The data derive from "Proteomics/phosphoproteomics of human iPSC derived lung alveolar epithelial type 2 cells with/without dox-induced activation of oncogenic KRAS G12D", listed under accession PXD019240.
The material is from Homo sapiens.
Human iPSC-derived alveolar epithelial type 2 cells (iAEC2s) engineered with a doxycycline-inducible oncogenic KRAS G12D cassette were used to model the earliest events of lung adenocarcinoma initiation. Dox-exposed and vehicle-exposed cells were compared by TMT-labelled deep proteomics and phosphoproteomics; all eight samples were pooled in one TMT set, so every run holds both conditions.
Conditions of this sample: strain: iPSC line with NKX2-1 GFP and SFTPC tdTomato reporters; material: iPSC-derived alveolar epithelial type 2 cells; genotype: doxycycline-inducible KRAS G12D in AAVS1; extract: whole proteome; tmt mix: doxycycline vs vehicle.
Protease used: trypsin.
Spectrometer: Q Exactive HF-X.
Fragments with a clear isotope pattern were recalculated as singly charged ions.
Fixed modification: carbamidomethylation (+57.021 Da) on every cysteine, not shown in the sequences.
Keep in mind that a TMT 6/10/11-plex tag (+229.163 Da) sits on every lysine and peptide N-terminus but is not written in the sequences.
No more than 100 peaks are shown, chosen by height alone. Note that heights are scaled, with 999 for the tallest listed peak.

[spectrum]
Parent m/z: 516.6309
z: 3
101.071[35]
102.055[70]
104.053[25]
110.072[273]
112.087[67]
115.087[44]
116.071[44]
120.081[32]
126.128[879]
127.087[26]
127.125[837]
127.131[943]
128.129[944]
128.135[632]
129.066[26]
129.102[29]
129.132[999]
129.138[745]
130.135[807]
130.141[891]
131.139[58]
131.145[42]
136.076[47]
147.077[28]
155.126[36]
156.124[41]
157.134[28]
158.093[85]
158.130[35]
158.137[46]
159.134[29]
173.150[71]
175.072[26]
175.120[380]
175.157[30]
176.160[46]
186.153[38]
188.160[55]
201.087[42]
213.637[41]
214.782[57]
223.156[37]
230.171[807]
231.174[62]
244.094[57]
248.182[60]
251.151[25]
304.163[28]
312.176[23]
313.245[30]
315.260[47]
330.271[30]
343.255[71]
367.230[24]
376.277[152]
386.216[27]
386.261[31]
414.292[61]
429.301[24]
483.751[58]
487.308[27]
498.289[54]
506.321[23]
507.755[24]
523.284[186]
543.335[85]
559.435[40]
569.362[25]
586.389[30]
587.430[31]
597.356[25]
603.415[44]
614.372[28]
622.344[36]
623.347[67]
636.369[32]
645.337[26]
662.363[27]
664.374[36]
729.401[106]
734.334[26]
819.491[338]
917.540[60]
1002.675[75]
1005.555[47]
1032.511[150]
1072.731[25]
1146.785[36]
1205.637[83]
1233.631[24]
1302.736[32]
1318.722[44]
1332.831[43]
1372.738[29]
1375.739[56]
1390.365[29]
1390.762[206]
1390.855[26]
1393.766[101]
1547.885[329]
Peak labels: 175.120 -> y1 +R, 603.415 -> y3 +KA, 819.491 -> y5 +SE, 1005.555 -> y7 +AD, 1205.637 -> y9 +AE, 343.255 -> b1 +L, 414.292 -> b2 +A, 543.335 -> b3 +E, 614.372 -> b4 +A, 729.401 -> b5 +D, 1302.736 -> b8 +SEK, 158.093 -> y1-17, 586.389 -> y3-17, 315.260 -> a1, 1547.885 -> precursor, 102.055 -> imm. E, 112.087 -> imm. R-17, 230.171 -> tag ion, 126.128 -> tag reporter, 127.125 -> tag reporter, 127.131 -> tag reporter, 128.129 -> tag reporter, 128.135 -> tag reporter, 129.132 -> tag reporter, 129.138 -> tag reporter, 130.135 -> tag reporter, 130.141 -> tag reporter, 131.139 -> tag reporter, 131.145 -> tag reporter, 231.174 -> tag ion M+1
Possible identities: {"LAEADSEKAR": 0.99}
Modifications: only the fixed ones
Formula: C60[13C]8H116N16[15N]2O22
Explained intensity: 75%
Bond coverage: 8 of 9
Protein match: Outer dense fiber protein 2 (ODF2, Q5BJF6)
Residues: 297-306
Taxon: Homo sapiens